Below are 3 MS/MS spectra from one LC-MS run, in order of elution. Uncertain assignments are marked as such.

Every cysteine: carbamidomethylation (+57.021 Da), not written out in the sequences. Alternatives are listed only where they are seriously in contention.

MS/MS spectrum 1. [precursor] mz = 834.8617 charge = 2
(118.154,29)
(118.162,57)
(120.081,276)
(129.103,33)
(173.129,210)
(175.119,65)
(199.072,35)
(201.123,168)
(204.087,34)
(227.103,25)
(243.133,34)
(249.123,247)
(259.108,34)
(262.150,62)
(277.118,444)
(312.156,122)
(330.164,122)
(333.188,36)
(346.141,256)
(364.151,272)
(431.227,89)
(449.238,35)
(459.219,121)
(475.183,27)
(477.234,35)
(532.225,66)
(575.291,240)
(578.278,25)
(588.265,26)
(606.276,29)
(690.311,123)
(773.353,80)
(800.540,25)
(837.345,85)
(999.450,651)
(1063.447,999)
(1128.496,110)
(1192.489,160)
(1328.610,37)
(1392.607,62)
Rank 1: FESLEPEM(+15.99)N(+0.98)NQASR
Posterior probability: 95%
Mods: oxidation on M8 and deamidation on N9; Error: -0.5 ppm; Bonds covered: 10 of 13; Protein: Spectrin beta chain, non-erythrocytic 1 (Sptbn1, Q62261); Order not shown by the fragments: F1-E2, P6-E7, N10-Q11
Fragment annotation: 120.081 (imm. F), 173.129 (SL-CO internal), 175.119 (y1), 201.123 (SL internal), 227.103 (EP internal), 243.133 (LE internal), 249.123 (a2), 259.108 (b2-H2O), 262.150 (y2), 277.118 (b2), 312.156 (ESL-H2O internal), 330.164 (ESL internal), 333.188 (y3), 346.141 (b3-H2O), 364.151 (b3), 449.238 (a4), 459.219 (b4-H2O), 475.183 (y8-NH3++), 477.234 (b4), 532.225 (y9++), 575.291 (y5), 578.278 (a5), 588.265 (b5-H2O), 606.276 (b5), 690.311 (y6), 773.353 (y7-CH4SO), 837.345 (y7), 999.450 (y9-CH4SO), 1063.447 (y9), 1128.496 (y10-CH4SO), 1192.489 (y10), 1328.610 (y12-CH4SO), 1392.607 (y12)

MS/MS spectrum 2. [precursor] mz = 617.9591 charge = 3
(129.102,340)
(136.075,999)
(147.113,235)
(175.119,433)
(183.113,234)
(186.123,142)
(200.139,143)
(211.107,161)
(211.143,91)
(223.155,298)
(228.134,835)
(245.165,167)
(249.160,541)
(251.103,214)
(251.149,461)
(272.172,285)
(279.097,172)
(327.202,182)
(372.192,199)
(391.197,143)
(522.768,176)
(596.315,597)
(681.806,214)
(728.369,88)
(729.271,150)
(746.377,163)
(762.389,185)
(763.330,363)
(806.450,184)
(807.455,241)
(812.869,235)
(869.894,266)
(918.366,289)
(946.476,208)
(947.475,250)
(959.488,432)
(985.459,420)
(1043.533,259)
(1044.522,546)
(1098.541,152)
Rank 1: INVYYNEATGGNYVPR, carrying a sodium ion in place of a proton (+21.982 Da) at an undetermined site
Posterior probability: 90%
Protein: Tubulin beta-4A chain (Tubb4a, Q9D6F9)
Fragment annotation: 136.075 (imm. Y), 175.119 (y1), 186.123 (y3++), 200.139 (a2), 211.107 (b2-NH3), 228.134 (b2), 272.172 (y2), 327.202 (b3), 681.806 (y12++), 762.389 (y7), 763.330 (y13++), 812.869 (y14++), 869.894 (y15++)

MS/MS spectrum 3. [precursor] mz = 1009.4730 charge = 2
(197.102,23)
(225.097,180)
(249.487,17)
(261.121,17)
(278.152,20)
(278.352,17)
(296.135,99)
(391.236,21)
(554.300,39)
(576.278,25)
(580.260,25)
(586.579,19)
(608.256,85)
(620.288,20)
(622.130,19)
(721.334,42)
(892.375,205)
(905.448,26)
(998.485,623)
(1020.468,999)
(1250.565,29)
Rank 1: unknown

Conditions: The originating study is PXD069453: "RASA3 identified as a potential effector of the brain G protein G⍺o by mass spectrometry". The sample originates from Mus musculus. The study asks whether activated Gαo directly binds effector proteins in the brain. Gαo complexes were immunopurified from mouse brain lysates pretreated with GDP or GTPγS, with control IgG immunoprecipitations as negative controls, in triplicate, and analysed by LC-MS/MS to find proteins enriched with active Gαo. Sample details: material: whole brain lysate immunoprecipitate; treatment: control IgG IP; extract: gel plug in-gel tryptic digest. Protease for the digest: trypsin. Fragmentation by HCD; spectra measured on Q Exactive Plus.